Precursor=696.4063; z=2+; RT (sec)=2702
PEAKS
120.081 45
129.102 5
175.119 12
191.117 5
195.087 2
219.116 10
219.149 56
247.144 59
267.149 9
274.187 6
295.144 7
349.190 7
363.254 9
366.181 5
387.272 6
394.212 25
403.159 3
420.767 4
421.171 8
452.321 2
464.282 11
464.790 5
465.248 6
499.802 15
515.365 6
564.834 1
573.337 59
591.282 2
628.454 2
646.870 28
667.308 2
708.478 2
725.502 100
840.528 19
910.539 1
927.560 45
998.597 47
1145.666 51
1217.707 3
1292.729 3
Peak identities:
- 175.12: y1
- 274.19: y2
- 387.27: y3
- 515.37: y4
- 628.45: y5
- 725.50: y6
- 363.25: y6++
- 840.53: y7
- 420.77: y7++
- 927.56: y8
- 464.28: y8++
- 998.60: y9
- 499.80: y9++
- 1145.67: y10
- 573.34: y10++
- 1292.73: y11
- 646.87: y11++
- 247.14: b2
- 394.21: b3
- 465.25: b4
- 667.31: b6
- 708.48: y6-NH3
- 910.54: y8-NH3
- 219.15: a2
- 267.15: int(FF-CO)
- 295.14: int(FF)
- 366.18: int(FFA)
- 421.17: int(FASD)
- 452.32: int(PIKI)
- 120.08: Imm-F
Best candidate: VFFASDPIKIVR (0.99)
PTMs: none
Elemental formula: C67H106N16O16
Calculated mass: 1390.7973 Da
Precursor error: +0.6 ppm
Taxon: Homo sapiens
Measured neutral mass: 1390.798 Da
Residues the ladder does not order: none

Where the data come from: The sample derives from Homo sapiens. enzyme=trypsin. How were the ions fragmented? By HCD.